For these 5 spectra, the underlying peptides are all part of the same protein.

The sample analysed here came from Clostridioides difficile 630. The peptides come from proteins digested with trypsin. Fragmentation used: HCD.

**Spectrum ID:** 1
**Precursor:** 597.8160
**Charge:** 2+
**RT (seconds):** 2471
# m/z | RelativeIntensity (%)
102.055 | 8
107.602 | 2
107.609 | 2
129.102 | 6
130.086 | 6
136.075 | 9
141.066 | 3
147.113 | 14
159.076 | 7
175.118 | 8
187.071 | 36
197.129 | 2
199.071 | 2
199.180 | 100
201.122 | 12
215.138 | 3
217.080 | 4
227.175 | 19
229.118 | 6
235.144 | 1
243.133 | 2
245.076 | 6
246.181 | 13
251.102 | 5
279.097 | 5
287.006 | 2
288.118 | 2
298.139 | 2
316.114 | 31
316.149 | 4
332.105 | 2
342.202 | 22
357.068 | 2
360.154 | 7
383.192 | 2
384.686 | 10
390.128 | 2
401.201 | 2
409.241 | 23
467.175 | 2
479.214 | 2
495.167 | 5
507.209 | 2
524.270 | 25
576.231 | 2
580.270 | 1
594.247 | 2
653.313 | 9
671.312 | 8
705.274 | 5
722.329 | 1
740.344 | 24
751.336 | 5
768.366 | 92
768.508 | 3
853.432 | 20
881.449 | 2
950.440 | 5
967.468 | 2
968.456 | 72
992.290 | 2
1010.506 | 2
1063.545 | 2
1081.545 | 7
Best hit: LIDLSEN(+0.98)YVK
Assignment confidence: 0.99
Explained peaks: 102.055: Imm-E, 129.102: y1-H2O, 130.086: y1-NH3, 136.075: Imm-Y, 147.113: y1, 199.071: SE-H2O internal, 199.180: a2, 201.122: LS internal, 217.080: SE internal, 227.175: b2, 229.118: ID internal, 245.076: EN(+0.98) internal, 246.181: y2, 251.102: N(+0.98)Y-CO internal, 279.097: N(+0.98)Y internal, 298.139: DLS-H2O internal, 316.149: DLS internal, 342.202: b3, 409.241: y3, 507.209: EN(+0.98)YV internal, 524.270: y4, 653.313: y5, 722.329: y6-H2O, 740.344: y6, 853.432: y7, 950.440: y8-H2O, 968.456: y8, 1081.545: y9

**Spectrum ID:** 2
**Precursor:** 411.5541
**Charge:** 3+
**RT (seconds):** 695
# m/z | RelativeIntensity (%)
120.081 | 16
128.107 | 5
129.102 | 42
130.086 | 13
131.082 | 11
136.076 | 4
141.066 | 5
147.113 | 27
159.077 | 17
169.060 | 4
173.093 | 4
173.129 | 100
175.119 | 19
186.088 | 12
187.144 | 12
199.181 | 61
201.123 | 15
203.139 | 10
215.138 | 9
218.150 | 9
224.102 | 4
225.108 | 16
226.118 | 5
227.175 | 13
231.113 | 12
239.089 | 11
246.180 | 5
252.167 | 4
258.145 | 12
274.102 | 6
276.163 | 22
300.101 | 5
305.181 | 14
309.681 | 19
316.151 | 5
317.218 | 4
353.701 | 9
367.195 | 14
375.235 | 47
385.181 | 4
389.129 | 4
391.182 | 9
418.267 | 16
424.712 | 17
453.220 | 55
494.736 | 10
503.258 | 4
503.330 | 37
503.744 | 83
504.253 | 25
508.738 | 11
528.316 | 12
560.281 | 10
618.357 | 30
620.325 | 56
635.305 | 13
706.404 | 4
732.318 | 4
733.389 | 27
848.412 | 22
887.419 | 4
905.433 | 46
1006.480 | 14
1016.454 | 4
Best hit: ILTGDN(+0.98)DKVTR
Assignment confidence: 0.99
Explained peaks: 131.082: TG-CO internal, 141.066: TG-H2O internal, 159.077: TG internal, 173.129: VT-CO internal, 175.119: y1, 187.144: LT-CO internal, 199.181: a2, 201.123: VT internal, 215.138: LT internal, 227.175: b2, 252.167: y4²⁺, 274.102: TGD internal, 276.163: y2, 309.681: y5²⁺, 367.195: y6²⁺, 375.235: y3, 389.129: TGDN(+0.98) internal, 424.712: y7²⁺, 453.220: y8²⁺, 494.736: y9-H2O²⁺, 503.330: y4, 503.744: y9²⁺, 560.281: y10²⁺, 618.357: y5, 733.389: y6, 848.412: y7, 887.419: y8-H2O, 905.433: y8, 1006.480: y9

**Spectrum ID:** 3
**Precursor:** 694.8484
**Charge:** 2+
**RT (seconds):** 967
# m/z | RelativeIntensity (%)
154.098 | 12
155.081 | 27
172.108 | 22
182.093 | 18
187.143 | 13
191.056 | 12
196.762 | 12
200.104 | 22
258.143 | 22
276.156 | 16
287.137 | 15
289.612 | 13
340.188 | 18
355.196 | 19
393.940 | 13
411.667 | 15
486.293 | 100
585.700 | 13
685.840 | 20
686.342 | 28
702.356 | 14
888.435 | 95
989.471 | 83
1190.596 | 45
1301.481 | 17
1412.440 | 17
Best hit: QASLTGESEPIEK
Assignment confidence: 0.99
Explained peaks: 172.108: a2, 182.093: b2-H2O, 200.104: b2, 258.143: y2-H2O, 276.156: y2, 287.137: b3, 340.188: EPI internal, 486.293: y4, 685.840: prec-H2O²⁺, 686.342: prec-NH3²⁺, 702.356: y6, 888.435: y8, 989.471: y9

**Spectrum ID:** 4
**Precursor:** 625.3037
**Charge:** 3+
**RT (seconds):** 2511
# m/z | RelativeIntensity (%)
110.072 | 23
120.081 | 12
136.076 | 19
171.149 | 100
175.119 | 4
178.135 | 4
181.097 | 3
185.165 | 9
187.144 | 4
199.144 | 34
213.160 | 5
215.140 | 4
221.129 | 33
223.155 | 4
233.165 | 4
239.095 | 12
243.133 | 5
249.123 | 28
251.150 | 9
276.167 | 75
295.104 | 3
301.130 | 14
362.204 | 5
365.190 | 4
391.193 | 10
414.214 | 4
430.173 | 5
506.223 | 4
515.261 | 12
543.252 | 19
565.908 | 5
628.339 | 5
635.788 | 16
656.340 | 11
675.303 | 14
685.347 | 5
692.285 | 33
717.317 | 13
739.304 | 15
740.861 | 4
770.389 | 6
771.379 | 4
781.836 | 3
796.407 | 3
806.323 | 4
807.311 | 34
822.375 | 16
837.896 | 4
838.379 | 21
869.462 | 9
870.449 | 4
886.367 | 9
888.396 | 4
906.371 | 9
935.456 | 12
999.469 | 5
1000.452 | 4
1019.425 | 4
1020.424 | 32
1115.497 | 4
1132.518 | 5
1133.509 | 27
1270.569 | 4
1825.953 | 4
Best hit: VVLEYHLNVN(+0.98)GEDDTR
Assignment confidence: 0.98
Explained peaks: 110.072: Imm-H, 136.076: Imm-Y, 171.149: a2, 175.119: y1, 185.165: VL-CO internal, 199.144: b2, 213.160: VL internal, 215.140: LE-CO internal, 223.155: HL-CO internal, 243.133: LE internal, 251.150: HL internal, 276.167: y2, 301.130: YH internal, 365.190: HLN internal, 391.193: y3, 414.214: YHL internal, 430.173: EYH internal, 506.223: y4, 543.252: LEYH internal, 635.788: y11²⁺, 692.285: y6, 717.317: y12²⁺, 781.836: y13²⁺, 807.311: y7, 838.379: y14²⁺, 906.371: y8, 1020.424: y9, 1115.497: y10-H2O, 1133.509: y10, 1270.569: y11

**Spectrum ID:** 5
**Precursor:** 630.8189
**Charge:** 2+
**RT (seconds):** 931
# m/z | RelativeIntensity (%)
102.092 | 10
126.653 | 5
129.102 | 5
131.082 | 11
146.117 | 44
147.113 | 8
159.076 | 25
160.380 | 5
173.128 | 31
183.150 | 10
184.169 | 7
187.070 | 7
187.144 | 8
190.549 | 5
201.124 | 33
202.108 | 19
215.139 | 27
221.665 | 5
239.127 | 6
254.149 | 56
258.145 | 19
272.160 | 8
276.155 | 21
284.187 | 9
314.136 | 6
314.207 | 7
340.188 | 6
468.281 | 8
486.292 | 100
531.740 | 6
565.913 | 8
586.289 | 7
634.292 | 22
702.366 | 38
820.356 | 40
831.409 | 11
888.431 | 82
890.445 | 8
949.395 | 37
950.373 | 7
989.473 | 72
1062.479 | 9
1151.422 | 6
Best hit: ASLTGESEPIEK
Assignment confidence: 0.99
Explained peaks: 129.102: y1-H2O, 131.082: a2, 147.113: y1, 159.076: b2, 173.128: SL-CO internal, 187.070: GE internal, 187.144: LT-CO internal, 201.124: SL internal, 215.139: LT internal, 254.149: b3-H2O, 258.145: y2-H2O, 272.160: b3, 276.155: y2, 314.136: SEP internal, 340.188: EPI internal, 468.281: y4-H2O, 486.292: y4, 586.289: y11-H2O²⁺, 702.366: y6, 831.409: y7, 888.431: y8, 989.473: y9

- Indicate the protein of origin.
  Magnesium-transporting ATPase, P-type 1 (mgtA, Q180M0).

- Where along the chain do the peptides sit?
  QASLTGESEPIEK (205-217), ASLTGESEPIEK (206-217), VVLEYHLNVNGEDDTR (377-392), LIDLSENYVK (429-438), ILTGDNDKVTR (566-576).

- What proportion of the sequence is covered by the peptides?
  Residue count: 50 covered of 921 total (5%).